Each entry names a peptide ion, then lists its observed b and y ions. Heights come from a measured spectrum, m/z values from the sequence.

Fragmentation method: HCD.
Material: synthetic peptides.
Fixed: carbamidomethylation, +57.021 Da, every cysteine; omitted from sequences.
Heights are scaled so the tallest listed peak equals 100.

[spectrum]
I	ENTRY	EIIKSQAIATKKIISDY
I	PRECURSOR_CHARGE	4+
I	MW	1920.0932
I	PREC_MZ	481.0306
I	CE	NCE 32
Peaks
182.081, 100 (y1)
243.134, 3 (b2)
297.108, 22 (y2)
384.140, 9 (y3)
433.753, 3 (y7^2+)
450.926, 1 (y12^3+)
475.633, 1 (b13^3+)
484.277, 7 (y8^2+)
497.224, 2 (y4)
519.795, 24 (y9^2+)
522.635, 38 (y14^3+)
528.308, 14 (b10^2+)
560.329, 26 (y15^3+)
576.337, 17 (y10^2+)
611.856, 22 (y11^2+)
675.885, 5 (y12^2+)
719.401, 36 (y13^2+)
738.403, 6 (y6)
770.441, 3 (b7)
783.448, 13 (y14^2+)
866.498, 5 (y7)
967.546, 5 (y8)
1038.583, 6 (y9)
1151.667, 2 (y10)
1222.704, 1 (y11)

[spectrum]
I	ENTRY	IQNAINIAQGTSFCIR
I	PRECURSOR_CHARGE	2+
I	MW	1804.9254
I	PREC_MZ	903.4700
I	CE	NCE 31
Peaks
175.119, 15 (y1)
242.150, 24 (b2)
288.203, 4 (y2)
356.193, 21 (b3)
427.230, 35 (b4)
540.314, 11 (b5)
654.357, 5 (b6)
682.334, 11 (y5)
767.441, 5 (b7)
783.382, 5 (y6)
840.403, 46 (y7)
968.462, 43 (y8)
1039.499, 100 (y9)
1152.583, 28 (y10)
1266.626, 89 (y11)
1379.710, 32 (y12)
1450.747, 15 (y13)
1564.790, 24 (y14)

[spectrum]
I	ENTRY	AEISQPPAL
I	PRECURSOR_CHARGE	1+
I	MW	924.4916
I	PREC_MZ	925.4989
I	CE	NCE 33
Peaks
201.087, 9 (b2)
203.139, 1 (y2)
300.192, 21 (y3)
314.171, 4 (b3)
397.245, 100 (y4)
401.203, 2 (b4)